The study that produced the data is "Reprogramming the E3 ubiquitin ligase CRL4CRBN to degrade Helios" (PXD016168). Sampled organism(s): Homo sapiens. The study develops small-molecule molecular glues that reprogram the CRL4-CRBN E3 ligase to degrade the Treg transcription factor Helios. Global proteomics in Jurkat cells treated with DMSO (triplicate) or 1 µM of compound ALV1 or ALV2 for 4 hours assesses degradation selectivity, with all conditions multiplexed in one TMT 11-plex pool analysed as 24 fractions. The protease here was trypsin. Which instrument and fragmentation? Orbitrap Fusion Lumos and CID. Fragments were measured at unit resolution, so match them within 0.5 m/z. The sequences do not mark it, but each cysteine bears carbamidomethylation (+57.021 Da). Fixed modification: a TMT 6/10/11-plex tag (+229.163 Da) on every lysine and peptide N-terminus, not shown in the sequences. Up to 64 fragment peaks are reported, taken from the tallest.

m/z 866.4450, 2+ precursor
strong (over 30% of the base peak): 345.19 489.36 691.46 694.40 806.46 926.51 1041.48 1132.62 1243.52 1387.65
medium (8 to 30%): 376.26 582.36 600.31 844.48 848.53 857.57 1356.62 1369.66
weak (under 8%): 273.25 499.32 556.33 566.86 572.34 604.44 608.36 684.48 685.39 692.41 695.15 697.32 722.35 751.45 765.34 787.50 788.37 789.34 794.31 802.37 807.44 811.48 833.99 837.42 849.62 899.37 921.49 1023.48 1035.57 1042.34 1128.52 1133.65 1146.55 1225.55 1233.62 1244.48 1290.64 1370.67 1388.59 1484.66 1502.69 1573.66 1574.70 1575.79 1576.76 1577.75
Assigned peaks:
376.26: y1 +K
489.36: y2 +I
604.44: y3 +D
691.46: y4 +S
806.46: y5 +D
921.49: y6 +D
1035.57: y7 +N
1132.62: y8 +P
566.86: y8++
1233.62: y9 +T
1290.64: y10 +G
1387.65: y11 +P
694.40: y11++
345.19: b1 +D
499.32: b3 +PG
600.31: b4 +T
697.32: b5 +P
811.48: b6 +N
926.51: b7 +D
1041.48: b8 +D
1128.52: b9 +S
1243.52: b10 +D
1356.62: b11 +I
788.37: y5-H2O
608.36: y9-H2O++
1369.66: y11-H2O
685.39: y11-H2O++
582.36: b4-H2O
794.31: b6-NH3
1023.48: b8-H2O
1225.55: b10-H2O
572.34: a4
857.57: parent-H2O++
692.41: y4 13C
807.44: y5 13C
1042.34: b8 13C
1133.65: y8 13C
1244.48: b10 13C
1388.59: y11 13C
Candidates:
* DPGTPNDDSDIK [secure, 99%]
Mods: only the fixed ones
Chemical formula: C67[13C]8H120N16[15N]2O28
Protein's organism: Homo sapiens
Neutral mass: 1730.875 Da
Stretches of unproven order: none